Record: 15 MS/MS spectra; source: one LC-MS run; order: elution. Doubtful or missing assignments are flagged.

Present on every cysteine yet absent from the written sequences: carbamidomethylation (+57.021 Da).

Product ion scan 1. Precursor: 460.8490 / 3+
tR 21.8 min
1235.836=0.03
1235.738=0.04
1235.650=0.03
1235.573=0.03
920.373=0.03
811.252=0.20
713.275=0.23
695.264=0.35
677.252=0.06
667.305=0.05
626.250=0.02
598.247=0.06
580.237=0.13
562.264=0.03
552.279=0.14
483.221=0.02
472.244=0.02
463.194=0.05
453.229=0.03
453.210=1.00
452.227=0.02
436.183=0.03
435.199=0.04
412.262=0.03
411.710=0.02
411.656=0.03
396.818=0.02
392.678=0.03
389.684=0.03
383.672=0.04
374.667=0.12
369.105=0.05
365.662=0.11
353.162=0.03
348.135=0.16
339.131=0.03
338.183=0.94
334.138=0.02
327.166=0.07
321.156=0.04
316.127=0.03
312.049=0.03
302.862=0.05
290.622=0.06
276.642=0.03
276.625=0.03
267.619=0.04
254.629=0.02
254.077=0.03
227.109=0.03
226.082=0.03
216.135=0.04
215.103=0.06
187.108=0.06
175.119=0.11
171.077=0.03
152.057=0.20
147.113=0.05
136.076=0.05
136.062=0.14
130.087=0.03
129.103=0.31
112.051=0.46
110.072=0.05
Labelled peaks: 136.08 imm Y | 175.12 y1 | 187.11 int DV-CO | 215.10 int DV | 216.14 int SK | 227.11 y3^2 | 276.64 y4^2 | 321.16 y2-NH3 | 327.17 b3-H2O | 338.18 y2 | 435.20 y3-H2O | 436.18 y3-NH3 | 453.21 y3 | 552.28 y4 | 626.25 y10^2 | 667.31 y5 | 811.25 b7-H2O
Match: ESKSS(ph)DDVDYR
Estimated confidence: 35%
Not ruled out: ESKS(ph)SDDVDYR, 35%; ES(ph)KSSDDVDYR, 25%
The peaks do not settle the modification site.

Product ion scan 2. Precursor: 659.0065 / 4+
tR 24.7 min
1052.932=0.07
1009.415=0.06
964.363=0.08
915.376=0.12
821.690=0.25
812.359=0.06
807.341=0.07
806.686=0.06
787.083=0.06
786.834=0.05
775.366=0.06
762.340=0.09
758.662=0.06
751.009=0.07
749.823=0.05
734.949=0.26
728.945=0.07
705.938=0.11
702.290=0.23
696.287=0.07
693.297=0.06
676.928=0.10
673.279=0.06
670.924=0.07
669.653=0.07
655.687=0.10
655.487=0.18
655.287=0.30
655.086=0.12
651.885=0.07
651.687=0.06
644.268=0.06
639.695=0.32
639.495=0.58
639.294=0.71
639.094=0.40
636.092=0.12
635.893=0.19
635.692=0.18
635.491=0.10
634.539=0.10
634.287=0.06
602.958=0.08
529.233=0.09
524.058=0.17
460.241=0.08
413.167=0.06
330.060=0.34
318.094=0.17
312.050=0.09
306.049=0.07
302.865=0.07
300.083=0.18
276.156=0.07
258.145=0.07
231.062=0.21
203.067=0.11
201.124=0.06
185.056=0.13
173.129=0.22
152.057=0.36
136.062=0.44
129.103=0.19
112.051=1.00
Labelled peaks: 203.07 a2 | 231.06 b2 | 300.08 b3-H2O | 318.09 b3 | 413.17 b4-H2O | 529.23 y8^2 | 676.93 y16^3 | 705.94 y17^3 | 734.95 y18^3 | 749.82 y12-H3PO4^2 | 807.34 y13-H3PO4^2 | 915.38 y15-H3PO4^2 | 964.36 y15^2 | 1009.42 y17-H3PO4^2 | 1052.93 y18-H3PO4^2
Match: DDSLSSTSEDS(ph)EKDEKDEDHER
Estimated confidence: 90%

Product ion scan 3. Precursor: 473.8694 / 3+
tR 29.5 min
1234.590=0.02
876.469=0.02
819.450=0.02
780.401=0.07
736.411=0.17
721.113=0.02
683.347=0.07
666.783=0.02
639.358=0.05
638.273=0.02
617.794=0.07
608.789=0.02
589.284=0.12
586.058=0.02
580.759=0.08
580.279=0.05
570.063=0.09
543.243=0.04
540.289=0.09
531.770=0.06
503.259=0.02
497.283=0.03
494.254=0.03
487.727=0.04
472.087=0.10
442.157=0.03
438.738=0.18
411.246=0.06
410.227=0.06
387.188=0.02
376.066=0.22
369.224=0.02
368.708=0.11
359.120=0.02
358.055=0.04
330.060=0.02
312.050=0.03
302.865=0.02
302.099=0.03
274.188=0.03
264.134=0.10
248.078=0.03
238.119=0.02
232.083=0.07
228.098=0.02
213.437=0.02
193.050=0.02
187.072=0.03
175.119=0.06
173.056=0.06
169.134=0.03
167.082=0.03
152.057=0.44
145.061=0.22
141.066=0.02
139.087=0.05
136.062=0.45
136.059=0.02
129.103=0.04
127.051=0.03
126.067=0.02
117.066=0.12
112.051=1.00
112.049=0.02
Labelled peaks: 117.07 a2 | 127.05 b2-H2O | 145.06 b2 | 175.12 y1 | 274.19 y2 | 302.10 int DGE | 359.12 int GDGE | 368.71 y6^2 | 410.23 y7-H3PO4^2 | 411.25 y3 | 438.74 y8-H3PO4^2 | 487.73 y8^2 | 503.26 y9-H3PO4^2 | 531.77 y10-H3PO4^2 | 540.29 y4 | 543.24 y9-H2O^2 | 580.76 y10^2 | 589.28 y11-H3PO4^2 | 617.79 y12-H3PO4^2 | 638.27 y11^2 | 639.36 y5 | 666.78 y12^2 | 736.41 y6 | 819.45 y7-H3PO4 | 876.47 y8-H3PO4 | 1234.59 y12-H3PO4
Match: SGDGEGT(ph)PVEHVR
Estimated confidence: 99%

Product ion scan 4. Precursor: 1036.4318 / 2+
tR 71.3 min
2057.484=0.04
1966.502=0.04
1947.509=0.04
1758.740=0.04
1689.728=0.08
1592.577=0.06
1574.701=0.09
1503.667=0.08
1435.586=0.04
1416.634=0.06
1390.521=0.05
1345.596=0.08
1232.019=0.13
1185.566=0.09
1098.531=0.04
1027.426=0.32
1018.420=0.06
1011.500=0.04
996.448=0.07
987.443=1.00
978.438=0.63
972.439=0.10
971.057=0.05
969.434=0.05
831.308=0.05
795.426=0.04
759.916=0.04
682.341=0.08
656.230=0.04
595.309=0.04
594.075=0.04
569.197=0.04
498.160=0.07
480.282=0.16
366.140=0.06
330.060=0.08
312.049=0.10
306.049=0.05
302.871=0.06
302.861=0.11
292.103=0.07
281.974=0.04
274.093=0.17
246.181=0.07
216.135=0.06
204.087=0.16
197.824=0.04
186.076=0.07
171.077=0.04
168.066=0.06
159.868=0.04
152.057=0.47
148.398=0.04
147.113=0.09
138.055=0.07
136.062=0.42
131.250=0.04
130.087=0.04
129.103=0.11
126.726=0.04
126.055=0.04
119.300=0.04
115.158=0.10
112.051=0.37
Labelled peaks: 129.10 y1-H2O | 130.09 y1-NH3 | 147.11 y1 | 216.14 b2 | 246.18 y2 | 480.28 y4 | 498.16 b4 | 569.20 b5 | 595.31 y5 | 656.23 b6 | 682.34 y6 | 795.43 y7 | 831.31 b16-H2O^2 | 987.44 prec-H3PO4^2 | 1011.50 y9 | 1027.43 prec-H2O^2 | 1098.53 y10 | 1185.57 y11 | 1345.60 y12 | 1390.52 b13 | 1416.63 y13 | 1503.67 y14 | 1574.70 y15 | 1592.58 b15 | 1689.73 y16 | 1758.74 y17-H3PO4
Match: KSS(ph)DASACSSSEISDSFVK
Estimated confidence: 85%
Not ruled out: KS(ph)SDASACSSSEISDSFVK, 10%
The peaks do not settle the modification site.

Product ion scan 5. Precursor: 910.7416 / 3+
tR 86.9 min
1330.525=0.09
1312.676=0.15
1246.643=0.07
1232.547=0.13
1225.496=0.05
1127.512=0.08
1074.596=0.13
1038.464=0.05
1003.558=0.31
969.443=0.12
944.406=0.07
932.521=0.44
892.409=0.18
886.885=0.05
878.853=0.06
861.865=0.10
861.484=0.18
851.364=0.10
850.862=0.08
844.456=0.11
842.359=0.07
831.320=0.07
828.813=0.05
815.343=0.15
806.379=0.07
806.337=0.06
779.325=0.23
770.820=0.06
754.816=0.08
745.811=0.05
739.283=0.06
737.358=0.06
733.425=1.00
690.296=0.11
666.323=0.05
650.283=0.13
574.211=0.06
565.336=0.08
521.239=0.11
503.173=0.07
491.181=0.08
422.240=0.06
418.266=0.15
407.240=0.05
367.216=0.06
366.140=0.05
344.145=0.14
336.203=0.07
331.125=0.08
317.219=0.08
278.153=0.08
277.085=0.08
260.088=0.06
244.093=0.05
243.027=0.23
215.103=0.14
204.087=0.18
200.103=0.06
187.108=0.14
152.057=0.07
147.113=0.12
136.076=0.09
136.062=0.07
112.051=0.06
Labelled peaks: 136.08 imm Y | 147.11 y1 | 200.10 int AQ | 244.09 int GDA | 260.09 int SGD | 317.22 y3 | 331.13 int ASGD | 336.20 b3 | 367.22 y7^2 | 407.24 b4 | 418.27 y4 | 422.24 y8-H2O^2 | 565.34 y5 | 650.28 b14-H3PO4^2 | 666.32 b7 | 733.43 y7 | 737.36 b8 | 806.38 b9-H3PO4 | 815.34 b18-H3PO4^2 | 828.81 b17^2 | 844.46 y8-NH3 | 850.86 b19-H3PO4^2 | 851.36 b19-H3PO4^2+i | 861.48 y8 | 932.52 y9 | 969.44 b10-H3PO4 | 1003.56 y10 | 1074.60 y11 | 1127.51 b12-H3PO4 | 1225.50 b12 | 1246.64 y13
Match: VVHASGDAS(ph)YSAGDSGDAAAQPAFTGIK
Estimated confidence: 80%
Not ruled out: VVHASGDASYS(ph)AGDSGDAAAQPAFTGIK, 15%
The peaks do not settle the modification site.

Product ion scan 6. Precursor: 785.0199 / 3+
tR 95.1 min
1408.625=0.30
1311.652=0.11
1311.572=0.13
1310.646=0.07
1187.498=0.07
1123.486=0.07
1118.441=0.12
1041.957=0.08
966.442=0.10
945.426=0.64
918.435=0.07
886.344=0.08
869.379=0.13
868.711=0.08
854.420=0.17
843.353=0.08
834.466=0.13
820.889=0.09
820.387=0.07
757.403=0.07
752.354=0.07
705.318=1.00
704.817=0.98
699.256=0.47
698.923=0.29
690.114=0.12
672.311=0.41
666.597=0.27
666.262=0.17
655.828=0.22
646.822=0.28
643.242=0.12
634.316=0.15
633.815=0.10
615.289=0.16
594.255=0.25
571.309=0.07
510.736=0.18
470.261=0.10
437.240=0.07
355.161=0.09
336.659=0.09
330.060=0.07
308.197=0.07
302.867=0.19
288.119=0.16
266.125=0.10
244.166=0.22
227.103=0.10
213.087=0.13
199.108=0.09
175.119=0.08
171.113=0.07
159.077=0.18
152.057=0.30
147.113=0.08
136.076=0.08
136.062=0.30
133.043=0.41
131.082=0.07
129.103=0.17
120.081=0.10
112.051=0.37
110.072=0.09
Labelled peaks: 110.07 imm H | 129.10 y1-H2O | 133.04 imm C(cam) | 136.08 imm Y | 147.11 y1 | 266.13 b2 | 308.20 int PPL | 336.66 b6^2 | 437.24 int PPLE | 615.29 b5 | 655.83 y12-H3PO4^2 | 672.31 b6 | 704.82 y12^2 | 705.32 y12^2+i | 752.35 prec-H3PO4^3 | 820.89 y15-H3PO4^2 | 843.35 y7 | 945.43 b8 | 1310.65 y12-H3PO4 | 1311.57 y11 | 1311.65 y12-H3PO4+i | 1408.63 y12
Match: HQSYVGLCPPLEETETS(ph)PTK
Estimated confidence: 50%
Not ruled out: HQSYVGLCPPLEET(ph)ETSPTK, 20%; HQSYVGLCPPLEETET(ph)SPTK, 15%
The peaks do not settle the modification site.

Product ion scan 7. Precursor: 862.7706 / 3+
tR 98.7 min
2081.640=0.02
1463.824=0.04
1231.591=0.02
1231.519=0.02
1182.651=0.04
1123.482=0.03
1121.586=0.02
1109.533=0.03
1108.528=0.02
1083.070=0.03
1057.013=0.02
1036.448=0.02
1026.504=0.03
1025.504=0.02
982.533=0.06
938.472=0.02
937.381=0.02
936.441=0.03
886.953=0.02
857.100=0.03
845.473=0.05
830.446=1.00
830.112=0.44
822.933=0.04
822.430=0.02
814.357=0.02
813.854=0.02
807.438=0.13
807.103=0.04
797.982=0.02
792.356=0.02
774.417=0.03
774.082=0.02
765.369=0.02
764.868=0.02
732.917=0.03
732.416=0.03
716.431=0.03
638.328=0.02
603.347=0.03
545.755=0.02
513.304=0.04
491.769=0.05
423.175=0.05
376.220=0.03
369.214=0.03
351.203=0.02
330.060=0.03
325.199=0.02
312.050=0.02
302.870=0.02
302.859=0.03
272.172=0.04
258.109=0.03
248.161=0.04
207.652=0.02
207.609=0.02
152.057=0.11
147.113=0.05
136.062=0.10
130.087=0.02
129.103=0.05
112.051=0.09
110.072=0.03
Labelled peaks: 110.07 imm H | 129.10 y1-H2O | 130.09 y1-NH3 | 147.11 y1 | 248.16 y2 | 325.20 b3-H3PO4 | 369.21 int SPAI | 376.22 y4 | 423.18 b3 | 491.77 y10^2 | 603.35 y7 | 638.33 b6-H3PO4 | 716.43 y8 | 732.42 y15^2 | 732.92 y15^2+i | 774.08 y23^3 | 774.42 y23^3+i | 807.10 y24^3 | 822.43 b16-H3PO4^2 | 822.93 b16-H3PO4^2+i | 830.11 prec-H3PO4^3 | 830.45 prec-H3PO4^3+i | 845.47 y9 | 857.10 prec-NH3^3 | 886.95 b17-H3PO4^2 | 937.38 b8 | 938.47 b9-H3PO4 | 982.53 y10 | 1025.50 b10-H3PO4 | 1026.50 b10-H3PO4+i | 1036.45 b9 | 1123.48 b10 | 1182.65 y12 | 1463.82 y15
Match: S(ph)VRPTDSNVSPAISIHEIGAVGATK
Estimated confidence: 98%

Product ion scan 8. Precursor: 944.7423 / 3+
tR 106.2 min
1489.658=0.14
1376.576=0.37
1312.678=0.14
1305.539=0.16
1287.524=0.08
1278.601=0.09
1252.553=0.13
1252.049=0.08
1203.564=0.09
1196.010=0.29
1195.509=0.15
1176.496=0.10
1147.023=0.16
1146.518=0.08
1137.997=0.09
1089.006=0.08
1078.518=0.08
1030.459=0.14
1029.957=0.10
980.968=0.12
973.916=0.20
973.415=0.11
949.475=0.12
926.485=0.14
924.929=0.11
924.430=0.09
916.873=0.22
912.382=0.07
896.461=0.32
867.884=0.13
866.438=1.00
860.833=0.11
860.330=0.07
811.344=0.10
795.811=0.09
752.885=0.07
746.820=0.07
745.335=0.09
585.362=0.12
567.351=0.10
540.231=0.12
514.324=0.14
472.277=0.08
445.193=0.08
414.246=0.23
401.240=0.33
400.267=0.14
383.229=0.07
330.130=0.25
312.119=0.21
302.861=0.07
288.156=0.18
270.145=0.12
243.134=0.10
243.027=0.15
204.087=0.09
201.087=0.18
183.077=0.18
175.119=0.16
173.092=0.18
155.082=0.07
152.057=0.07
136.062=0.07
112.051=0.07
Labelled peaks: 173.09 a2 | 175.12 y1 | 183.08 b2-H2O | 201.09 b2 | 312.12 b3-H2O | 330.13 b3 | 400.27 y3 | 445.19 int ELDS | 540.23 b5-H2O | 746.82 y14-H3PO4^2 | 795.81 y14^2 | 811.34 y15-H3PO4^2 | 860.33 y15^2 | 860.83 y15^2+i | 867.88 y16-H3PO4^2 | 912.38 y7 | 916.87 y16^2 | 924.43 y17-H3PO4^2 | 924.93 y17-H3PO4^2+i | 973.42 y17^2 | 973.92 y17^2+i | 980.97 y18-H3PO4^2 | 1029.96 y18^2 | 1030.46 y18^2+i | 1089.01 y20-H3PO4^2 | 1138.00 y20^2 | 1146.52 y21-H3PO4^2 | 1147.02 y21-H3PO4^2+i | 1195.51 y21^2 | 1196.01 y21^2+i | 1252.05 y22^2 | 1252.55 y22^2+i
Match: EAELDSELIIESCDASSASEES(ph)PKR
Estimated confidence: 90%
Not ruled out: EAELDSELIIESCDASSAS(ph)EESPKR, 10%
The peaks do not settle the modification site.

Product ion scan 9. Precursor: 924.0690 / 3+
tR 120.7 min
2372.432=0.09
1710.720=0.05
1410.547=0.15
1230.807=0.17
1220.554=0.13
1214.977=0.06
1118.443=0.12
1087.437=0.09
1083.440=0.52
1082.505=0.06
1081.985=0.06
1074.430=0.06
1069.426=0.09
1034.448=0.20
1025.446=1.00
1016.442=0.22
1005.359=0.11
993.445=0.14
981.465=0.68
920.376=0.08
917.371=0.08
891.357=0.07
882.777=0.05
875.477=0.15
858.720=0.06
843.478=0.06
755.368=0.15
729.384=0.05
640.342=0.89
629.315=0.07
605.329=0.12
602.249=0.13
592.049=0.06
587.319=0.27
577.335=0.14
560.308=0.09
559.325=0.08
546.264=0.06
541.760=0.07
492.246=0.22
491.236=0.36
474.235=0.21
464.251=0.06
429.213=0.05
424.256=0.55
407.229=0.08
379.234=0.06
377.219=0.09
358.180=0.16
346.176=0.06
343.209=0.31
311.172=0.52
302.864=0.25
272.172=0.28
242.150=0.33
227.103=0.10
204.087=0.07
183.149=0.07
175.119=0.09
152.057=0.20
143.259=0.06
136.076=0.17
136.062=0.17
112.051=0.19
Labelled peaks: 136.08 imm Y | 175.12 y1 | 227.10 int PE | 242.15 b3 | 272.17 y2 | 343.21 y3 | 358.18 int PIM(ox) | 464.25 a5 | 474.24 b5-H2O | 491.24 y9^2 | 492.25 b5 | 541.76 y10^2 | 577.34 a6 | 587.32 b6-H2O | 602.25 int PIM(ox)ED | 605.33 b6 | 640.34 y6 | 755.37 y7 | 981.47 y9 | 1034.45 y21-H3PO4^2 | 1074.43 y21-H2O^2 | 1082.51 y10 | 1083.44 y21^2 | 1710.72 y18-H3PO4
Match: GAIYSIPIM(ox)EDGGGGS(ph)STPEDPAEAPR
Estimated confidence: 55%
Not ruled out: GAIYSIPIM(ox)EDGGGGSS(ph)TPEDPAEAPR, 35%
The peaks do not settle the modification site.

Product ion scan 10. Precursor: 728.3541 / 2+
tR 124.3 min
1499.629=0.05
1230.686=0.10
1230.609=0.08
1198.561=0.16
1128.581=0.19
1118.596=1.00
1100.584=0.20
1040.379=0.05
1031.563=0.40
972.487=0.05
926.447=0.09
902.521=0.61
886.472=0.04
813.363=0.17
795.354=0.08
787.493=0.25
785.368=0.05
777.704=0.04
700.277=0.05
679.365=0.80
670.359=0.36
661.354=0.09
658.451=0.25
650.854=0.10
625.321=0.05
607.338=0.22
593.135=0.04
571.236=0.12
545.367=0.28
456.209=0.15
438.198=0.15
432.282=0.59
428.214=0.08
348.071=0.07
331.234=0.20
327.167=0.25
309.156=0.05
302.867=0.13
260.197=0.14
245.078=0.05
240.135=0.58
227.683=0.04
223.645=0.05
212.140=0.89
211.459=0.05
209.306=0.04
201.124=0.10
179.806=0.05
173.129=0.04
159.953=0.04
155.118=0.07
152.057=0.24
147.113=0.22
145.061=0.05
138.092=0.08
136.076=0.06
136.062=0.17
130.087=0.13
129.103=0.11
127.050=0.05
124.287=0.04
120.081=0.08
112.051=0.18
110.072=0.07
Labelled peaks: 127.05 b2-H2O | 129.10 y1-H2O | 130.09 y1-NH3 | 145.06 b2 | 147.11 y1 | 173.13 int SI-CO | 201.12 int SI | 240.14 b3-H2O | 245.08 int ED | 260.20 y2 | 327.17 b4-H3PO4 | 331.23 y3 | 432.28 y4 | 456.21 b5-H3PO4 | 545.37 y5 | 571.24 b6-H3PO4 | 607.34 y11-H3PO4^2 | 650.85 y12-H3PO4^2 | 658.45 y6 | 679.37 prec-H3PO4^2 | 700.28 b7-H3PO4 | 787.49 y7 | 813.36 b8-H3PO4 | 902.52 y8 | 926.45 b9-H3PO4 | 1031.56 y9 | 1100.58 y10-H3PO4 | 1198.56 y10
Match: GSIS(ph)EDELITAIK
Estimated confidence: 85%
Not ruled out: GS(ph)ISEDELITAIK, 10%
The peaks do not settle the modification site.

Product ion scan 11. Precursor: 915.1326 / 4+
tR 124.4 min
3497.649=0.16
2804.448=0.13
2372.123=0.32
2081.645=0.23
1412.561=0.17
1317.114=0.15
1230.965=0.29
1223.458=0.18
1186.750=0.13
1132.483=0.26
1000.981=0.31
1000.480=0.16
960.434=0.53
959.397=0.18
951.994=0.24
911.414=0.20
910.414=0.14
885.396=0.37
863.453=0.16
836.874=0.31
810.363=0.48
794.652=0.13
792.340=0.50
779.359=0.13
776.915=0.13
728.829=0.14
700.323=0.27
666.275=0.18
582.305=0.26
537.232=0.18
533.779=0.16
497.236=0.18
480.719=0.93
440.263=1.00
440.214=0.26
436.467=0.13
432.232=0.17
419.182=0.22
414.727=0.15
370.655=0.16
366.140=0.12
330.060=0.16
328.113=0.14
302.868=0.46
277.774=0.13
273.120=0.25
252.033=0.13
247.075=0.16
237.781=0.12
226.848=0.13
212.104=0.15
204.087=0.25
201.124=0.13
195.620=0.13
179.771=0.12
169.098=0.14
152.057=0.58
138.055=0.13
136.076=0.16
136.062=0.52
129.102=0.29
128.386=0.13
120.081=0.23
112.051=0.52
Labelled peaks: 136.08 imm Y | 212.10 int GPG | 273.12 b3 | 440.21 int PGLGD | 440.26 y4 | 480.72 y10^2 | 537.23 b5 | 666.28 b6 | 700.32 y15^2 | 728.83 y16^2 | 779.36 b7 | 792.34 y8 | 836.87 y18^2 | 885.40 y19^2 | 960.43 y10 | 1132.48 y12 | 1412.56 b13
Match: NSAYTELGDSCVDMETDPSEGPGLGDPAGGGT(ph)PPAR
Estimated confidence: 90%

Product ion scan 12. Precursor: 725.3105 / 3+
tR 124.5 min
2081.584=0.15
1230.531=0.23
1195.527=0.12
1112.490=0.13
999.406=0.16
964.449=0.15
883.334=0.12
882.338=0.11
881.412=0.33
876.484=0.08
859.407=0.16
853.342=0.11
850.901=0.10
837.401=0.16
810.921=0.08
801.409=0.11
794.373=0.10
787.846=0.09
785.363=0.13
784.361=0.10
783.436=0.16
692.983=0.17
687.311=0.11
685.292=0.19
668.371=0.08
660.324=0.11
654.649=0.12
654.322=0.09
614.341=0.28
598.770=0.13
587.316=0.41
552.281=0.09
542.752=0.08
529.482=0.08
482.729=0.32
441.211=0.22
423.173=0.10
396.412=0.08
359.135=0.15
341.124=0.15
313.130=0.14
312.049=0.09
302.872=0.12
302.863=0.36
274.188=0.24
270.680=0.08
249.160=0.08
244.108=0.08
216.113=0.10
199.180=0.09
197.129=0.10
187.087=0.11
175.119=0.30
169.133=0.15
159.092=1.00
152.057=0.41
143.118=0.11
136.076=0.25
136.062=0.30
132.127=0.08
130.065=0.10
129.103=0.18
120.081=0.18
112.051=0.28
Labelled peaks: 120.08 imm F | 159.09 imm W | 175.12 y1 | 341.12 b3-H2O | 359.14 b3 | 441.21 y7^2 | 482.73 y8-H3PO4^2 | 587.32 y5-H3PO4 | 685.29 y5 | 783.44 y7-H3PO4 | 784.36 y6 | 859.41 y14-H3PO4^2 | 881.41 y7 | 964.45 y8-H3PO4 | 999.41 b8 | 1112.49 b9 | 1195.53 b10-H3PO4
Match: DGWNQNHFIT(ph)PVST(ph)LER
Estimated confidence: 45%
Not ruled out: DGWNQNHFIT(ph)PVS(ph)TLER, 45%
The peaks do not settle the modification site.

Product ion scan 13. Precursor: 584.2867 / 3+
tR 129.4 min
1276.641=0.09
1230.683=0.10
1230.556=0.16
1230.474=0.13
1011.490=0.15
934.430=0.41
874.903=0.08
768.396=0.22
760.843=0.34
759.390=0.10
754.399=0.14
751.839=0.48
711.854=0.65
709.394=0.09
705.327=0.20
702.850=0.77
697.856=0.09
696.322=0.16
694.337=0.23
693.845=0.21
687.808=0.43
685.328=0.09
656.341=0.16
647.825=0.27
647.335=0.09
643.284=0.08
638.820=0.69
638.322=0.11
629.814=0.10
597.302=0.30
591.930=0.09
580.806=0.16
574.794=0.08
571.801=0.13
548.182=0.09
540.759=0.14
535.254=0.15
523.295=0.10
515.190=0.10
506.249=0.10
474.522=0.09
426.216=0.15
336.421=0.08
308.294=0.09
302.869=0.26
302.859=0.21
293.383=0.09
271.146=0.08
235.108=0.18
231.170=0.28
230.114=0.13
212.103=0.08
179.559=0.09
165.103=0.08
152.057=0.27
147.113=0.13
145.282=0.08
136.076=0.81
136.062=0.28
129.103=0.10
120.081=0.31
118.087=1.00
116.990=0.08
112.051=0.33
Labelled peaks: 118.09 y1 | 120.08 imm F | 231.17 y2 | 235.11 a2 | 506.25 b9^2 | 515.19 b4 | 540.76 b10-H3PO4^2 | 597.30 b11-H3PO4^2 | 643.28 b5 | 647.83 b12-H3PO4^2 | 687.81 b12-H2O^2 | 711.85 b13-H3PO4^2 | 751.84 b13-H2O^2 | 760.84 b13^2 | 768.40 b14-H3PO4^2 | 1011.49 b9
Match: FDDHKGPTIS(ph)LTQIV
Estimated confidence: 98%

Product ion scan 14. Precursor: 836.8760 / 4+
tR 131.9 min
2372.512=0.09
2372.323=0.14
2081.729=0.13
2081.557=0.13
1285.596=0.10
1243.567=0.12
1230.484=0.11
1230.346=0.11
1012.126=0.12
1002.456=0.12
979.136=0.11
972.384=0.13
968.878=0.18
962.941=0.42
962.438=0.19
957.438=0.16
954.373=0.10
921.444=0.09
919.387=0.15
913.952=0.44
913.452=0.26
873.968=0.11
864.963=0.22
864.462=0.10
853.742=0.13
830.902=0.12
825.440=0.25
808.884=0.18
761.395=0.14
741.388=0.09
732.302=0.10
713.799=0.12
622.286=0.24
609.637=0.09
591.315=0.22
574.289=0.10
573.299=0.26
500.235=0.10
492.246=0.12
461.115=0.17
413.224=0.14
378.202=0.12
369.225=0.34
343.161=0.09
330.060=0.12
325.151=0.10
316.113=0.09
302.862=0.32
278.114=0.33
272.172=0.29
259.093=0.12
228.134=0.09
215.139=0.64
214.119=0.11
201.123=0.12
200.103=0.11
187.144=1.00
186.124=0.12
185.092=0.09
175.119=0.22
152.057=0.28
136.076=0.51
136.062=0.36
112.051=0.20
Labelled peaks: 136.08 imm Y | 175.12 y1 | 187.14 a2 | 215.14 b2 | 316.11 int EDA | 325.15 int NVE-H2O | 343.16 int NVE | 378.20 b3 | 413.22 y7^2 | 492.25 b4 | 573.30 b5-H2O | 574.29 b5-NH3 | 591.32 b5 | 622.29 y11^2 | 825.44 y7 | 913.45 y16-H3PO4^2 | 913.95 y16-H3PO4^2+i | 962.44 y16^2 | 962.94 y16^2+i | 1243.57 y11
Match: TLYNVEEEEDAQPIRFS(ph)PPGS(ph)PSMVVHR
Estimated confidence: 90%

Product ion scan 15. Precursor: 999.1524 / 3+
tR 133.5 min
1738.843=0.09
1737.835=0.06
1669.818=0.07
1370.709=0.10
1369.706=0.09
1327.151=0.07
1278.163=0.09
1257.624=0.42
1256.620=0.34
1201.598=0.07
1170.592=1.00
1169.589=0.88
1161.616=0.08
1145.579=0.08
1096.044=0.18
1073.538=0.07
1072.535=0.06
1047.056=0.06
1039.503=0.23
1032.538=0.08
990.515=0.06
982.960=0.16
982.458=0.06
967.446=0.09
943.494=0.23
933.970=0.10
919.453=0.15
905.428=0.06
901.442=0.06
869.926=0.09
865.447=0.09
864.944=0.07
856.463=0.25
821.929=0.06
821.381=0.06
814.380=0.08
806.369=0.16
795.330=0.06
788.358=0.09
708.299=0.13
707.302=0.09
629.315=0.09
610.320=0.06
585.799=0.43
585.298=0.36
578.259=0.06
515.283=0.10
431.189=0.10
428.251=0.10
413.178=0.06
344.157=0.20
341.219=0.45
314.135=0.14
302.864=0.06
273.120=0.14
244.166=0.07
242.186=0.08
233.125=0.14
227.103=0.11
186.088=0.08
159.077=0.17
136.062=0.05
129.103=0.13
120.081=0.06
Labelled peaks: 120.08 imm F | 129.10 y1-H2O | 159.08 b2 | 186.09 int GQ | 227.10 int PE | 242.19 int LK | 244.17 y2 | 273.12 int SGQ | 314.14 int SPE | 341.22 y3 | 344.16 b4 | 413.18 b5-H2O | 428.25 y4 | 431.19 b5 | 515.28 y5 | 578.26 b6 | 585.30 y11^2 | 585.80 y11^2+i | 707.30 b7 | 788.36 b8-H2O | 806.37 b8 | 856.46 y8 | 864.94 b17-H3PO4^2 | 865.45 b17-H3PO4^2+i | 901.44 b9-H2O | 905.43 b17-NH3^2 | 919.45 b9 | 943.49 y9 | 982.46 y18^2 | 1032.54 b10 | 1072.54 y10 | 1073.54 y10+i | 1169.59 y11 | 1170.59 y11+i | 1256.62 y12 | 1257.62 y12+i | 1369.71 y13 | 1370.71 y13+i | 1737.84 y17-H3PO4 | 1738.84 y17-H3PO4+i
Match: ASGQSFEVILKS(ph)PSDLSPESPMLSSPPK
Estimated confidence: 80%
Not ruled out: ASGQSFEVILKSPS(ph)DLSPESPMLSSPPK, 15%
The peaks do not settle the modification site.

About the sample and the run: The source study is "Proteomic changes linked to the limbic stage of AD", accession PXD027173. The biological material was derived from Homo sapiens. Cryostat sections lysed in SDS/DTT, alkylated, ethanol precipitated; lysines chemically acetylated with NAS-d3 for global/acetylome, or Fe(III)-IMAC phosphopeptide enrichment; tryptic digestion; nanoLC C18 on Q Exactive HF-X, top20 or top15 DDA. Conditions of this sample: material: brain tissue, entorhinal cortex; clinical group: Alzheimer's disease (Braak stage III-IV); extract: Fe(III)-IMAC phosphopeptide enrichment. The proteins underwent trypsin digestion. Precursor fragmentation: HCD.